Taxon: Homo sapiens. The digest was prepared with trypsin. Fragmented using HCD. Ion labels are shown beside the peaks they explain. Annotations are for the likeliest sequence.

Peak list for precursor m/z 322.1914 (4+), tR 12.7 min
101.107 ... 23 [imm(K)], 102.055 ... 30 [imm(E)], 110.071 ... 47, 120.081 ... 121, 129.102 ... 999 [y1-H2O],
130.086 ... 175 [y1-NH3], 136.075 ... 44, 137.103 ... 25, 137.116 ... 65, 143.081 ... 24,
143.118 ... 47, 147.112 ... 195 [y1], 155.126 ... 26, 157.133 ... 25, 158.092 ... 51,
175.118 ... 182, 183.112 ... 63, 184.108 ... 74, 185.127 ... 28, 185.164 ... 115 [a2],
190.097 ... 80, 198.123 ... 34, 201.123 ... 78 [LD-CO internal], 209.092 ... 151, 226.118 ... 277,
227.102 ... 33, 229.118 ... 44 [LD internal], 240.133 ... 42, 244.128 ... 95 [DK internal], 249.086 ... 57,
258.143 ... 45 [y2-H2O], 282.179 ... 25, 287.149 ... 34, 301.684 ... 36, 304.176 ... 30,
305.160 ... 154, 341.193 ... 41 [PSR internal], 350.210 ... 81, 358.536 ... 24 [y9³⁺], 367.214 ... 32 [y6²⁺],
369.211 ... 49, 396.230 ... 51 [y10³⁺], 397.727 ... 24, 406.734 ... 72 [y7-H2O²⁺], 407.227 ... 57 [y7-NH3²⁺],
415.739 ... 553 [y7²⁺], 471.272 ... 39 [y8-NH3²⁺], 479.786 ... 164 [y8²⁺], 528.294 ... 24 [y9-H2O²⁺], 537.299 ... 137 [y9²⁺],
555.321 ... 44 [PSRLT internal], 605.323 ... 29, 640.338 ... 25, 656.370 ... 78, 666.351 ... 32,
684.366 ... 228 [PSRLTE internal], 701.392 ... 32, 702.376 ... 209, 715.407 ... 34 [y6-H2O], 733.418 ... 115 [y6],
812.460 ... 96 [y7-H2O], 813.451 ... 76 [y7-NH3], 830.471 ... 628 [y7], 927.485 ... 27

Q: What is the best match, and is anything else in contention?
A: VLDKPSRLTEK
Confidence: 99%
Runners-up: nothing close

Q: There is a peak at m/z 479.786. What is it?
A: The ion y8²⁺ gives the peak at m/z 479.786; it corresponds to the last 8 residues (KPSRLTEK), charge 2+.

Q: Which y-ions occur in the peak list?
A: y1, y6, y7, y8, y9 and y10.

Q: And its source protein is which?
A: Periphilin-1 (PPHLN1, Q8NEY8), residues 217 to 227.

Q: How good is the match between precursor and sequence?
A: Taking 322.1923 as the calculated m/z, the error equals -2.8 ppm.